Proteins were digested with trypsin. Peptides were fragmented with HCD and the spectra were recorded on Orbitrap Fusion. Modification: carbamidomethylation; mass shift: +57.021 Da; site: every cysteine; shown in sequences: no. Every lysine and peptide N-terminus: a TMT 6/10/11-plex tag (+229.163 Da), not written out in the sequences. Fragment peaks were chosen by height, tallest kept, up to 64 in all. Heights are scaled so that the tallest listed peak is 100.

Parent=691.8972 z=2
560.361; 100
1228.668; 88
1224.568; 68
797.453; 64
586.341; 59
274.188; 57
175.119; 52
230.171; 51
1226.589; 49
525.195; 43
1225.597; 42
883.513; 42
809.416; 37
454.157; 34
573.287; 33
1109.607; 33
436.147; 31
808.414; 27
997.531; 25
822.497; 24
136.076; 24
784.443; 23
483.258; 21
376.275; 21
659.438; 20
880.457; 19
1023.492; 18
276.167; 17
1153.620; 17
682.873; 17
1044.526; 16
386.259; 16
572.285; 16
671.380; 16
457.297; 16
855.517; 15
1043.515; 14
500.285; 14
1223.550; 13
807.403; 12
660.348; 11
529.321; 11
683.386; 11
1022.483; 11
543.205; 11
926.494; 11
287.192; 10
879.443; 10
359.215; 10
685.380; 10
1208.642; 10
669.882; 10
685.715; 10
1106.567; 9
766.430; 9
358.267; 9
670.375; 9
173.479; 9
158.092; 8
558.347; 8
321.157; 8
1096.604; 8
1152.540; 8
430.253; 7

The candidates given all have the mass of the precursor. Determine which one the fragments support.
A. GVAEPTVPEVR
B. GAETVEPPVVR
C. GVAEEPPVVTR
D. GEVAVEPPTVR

Candidate A. Count the b and y ions that match: 15 for A, 5 for B, 10 for C and 7 for D.

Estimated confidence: 99%
Assigned peaks:
158.092,y1-NH3
175.119,y1
230.171,intact tag
274.188,y2
287.192,b1
358.267,a2
386.259,b2
457.297,b3
483.258,y4-NH3
500.285,y4
558.347,a4
586.341,b4
683.386,b5
766.430,b6-H2O
784.443,b6
797.453,y7
855.517,a7
883.513,b7
926.494,y8
997.531,y9
1096.604,y10
1109.607,b9